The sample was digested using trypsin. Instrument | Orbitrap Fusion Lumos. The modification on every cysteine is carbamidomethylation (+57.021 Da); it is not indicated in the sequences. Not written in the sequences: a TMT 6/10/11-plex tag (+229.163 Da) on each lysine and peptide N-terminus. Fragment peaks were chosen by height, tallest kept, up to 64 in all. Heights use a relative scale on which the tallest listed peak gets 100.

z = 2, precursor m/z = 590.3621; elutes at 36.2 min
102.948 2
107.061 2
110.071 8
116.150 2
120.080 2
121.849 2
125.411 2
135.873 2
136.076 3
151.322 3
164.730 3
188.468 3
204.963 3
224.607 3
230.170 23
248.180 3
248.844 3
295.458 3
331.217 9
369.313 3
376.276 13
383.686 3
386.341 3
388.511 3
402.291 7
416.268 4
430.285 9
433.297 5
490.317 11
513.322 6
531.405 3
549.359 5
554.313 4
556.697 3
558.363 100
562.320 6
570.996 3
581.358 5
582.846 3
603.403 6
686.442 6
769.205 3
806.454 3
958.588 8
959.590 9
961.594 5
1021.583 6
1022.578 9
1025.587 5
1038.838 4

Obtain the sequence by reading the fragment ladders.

From precursor m/z 590.3621 and charge 2+, the neutral mass comes to 1178.710 Da.

Here is the y series, read from the C-terminus and starting from water plus a proton (19.018):
y1 376.276: +357.258 = K(+229.16)
y2 433.297: +57.021 = G
y3 490.317: +57.020 = G
y4 603.403: +113.086 = L/I
What is left from the last y ion to MH+: 576.31 = unidentified residues

b series, reading in from the N-terminus, initial value a proton (1.007):
b1 331.217: +330.210 = T with the terminal +229.16
b2 430.285: +99.068 = V

Across the two ladders, b 430.285 to the complement of y 603.403: 147.04 = M(+15.99)

This spectrum was matched to TVM(+15.99)IGGK, which has a computed mass of 1178.710 Da. The steps do not tell L from I, so the letters chosen there are not shown by the ladders.

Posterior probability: 0.99
Annotation: 230.170 -> intact tag, 331.217 -> b1, 376.276 -> y1, 402.291 -> a2, 416.268 -> y2-NH3, 430.285 -> b2, 433.297 -> y2, 490.317 -> y3, 513.322 -> b3-CH4SO, 558.363 -> precursor-CH4SO 2+, 581.358 -> precursor-H2O 2+, 603.403 -> y4, 686.442 -> y5-CH4SO